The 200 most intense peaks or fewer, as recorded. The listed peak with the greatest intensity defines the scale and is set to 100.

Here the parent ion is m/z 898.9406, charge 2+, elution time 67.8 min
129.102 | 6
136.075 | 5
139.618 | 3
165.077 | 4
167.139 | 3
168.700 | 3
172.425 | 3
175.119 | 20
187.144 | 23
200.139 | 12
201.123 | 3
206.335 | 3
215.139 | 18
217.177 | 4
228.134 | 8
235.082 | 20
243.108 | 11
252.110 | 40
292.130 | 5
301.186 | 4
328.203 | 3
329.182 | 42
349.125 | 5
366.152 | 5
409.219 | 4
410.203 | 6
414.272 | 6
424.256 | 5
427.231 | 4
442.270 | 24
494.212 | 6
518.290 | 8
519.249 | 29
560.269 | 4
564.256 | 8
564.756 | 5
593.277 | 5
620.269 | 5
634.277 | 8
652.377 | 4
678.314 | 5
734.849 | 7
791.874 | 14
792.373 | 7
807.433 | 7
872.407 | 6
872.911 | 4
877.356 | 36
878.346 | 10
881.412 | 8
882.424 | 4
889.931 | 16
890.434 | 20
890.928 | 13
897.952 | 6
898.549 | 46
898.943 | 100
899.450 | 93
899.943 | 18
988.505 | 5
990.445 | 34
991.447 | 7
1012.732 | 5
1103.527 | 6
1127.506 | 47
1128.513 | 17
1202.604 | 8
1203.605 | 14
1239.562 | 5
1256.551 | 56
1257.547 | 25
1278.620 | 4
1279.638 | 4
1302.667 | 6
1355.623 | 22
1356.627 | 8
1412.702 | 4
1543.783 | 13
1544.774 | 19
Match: TLNLVEHLNEDQSER
Certainty: almost certain
Molecular formula: C74H121N23O29
Calculated mass: 1795.8701 Da
Precursor error: -1.9 ppm
Share of listed intensity explained: 67%
Cleavages seen: 10 of 14
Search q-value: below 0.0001
Protein: Dynamin N-terminal domain-containing protein (NEMVEDRAFT_v1g171246, A7SJH7)
Position in protein: 193-207
Taxon: Nematostella vectensis
Marked peaks: {"175.119": "y1+", "187.144": "a2+", "200.139": "int(LN-CO)", "215.139": "b2+", "228.134": "int(LN)", "301.186": "a3+", "329.182": "b3+", "414.272": "a4+", "424.256": "b4-H2O+", "442.270": "b4+", "519.249": "y4+", "564.256": "y9++", "564.756": "y9++ 13C", "620.269": "y10-NH3++", "634.277": "y5+", "652.377": "b6-H2O+", "678.314": "y11++", "734.849": "y12++", "791.874": "y13++", "792.373": "y13++ 13C", "807.433": "b7+", "877.356": "y7+", "889.931": "precursor-H2O++", "890.434": "precursor-NH3++", "898.943": "precursor++", "899.450": "precursor++ 13C", "990.445": "y8+", "991.447": "y8+ 13C", "1127.506": "y9+", "1128.513": "y9+ 13C", "1256.551": "y10+", "1257.547": "y10+ 13C", "1278.620": "b11+", "1355.623": "y11+", "1356.627": "y11+ 13C"}

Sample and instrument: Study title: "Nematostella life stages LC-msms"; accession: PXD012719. The sample was obtained from Nematostella vectensis. Peptides were produced with trypsin as the protease. Spectra were recorded on Q Exactive using HCD fragmentation.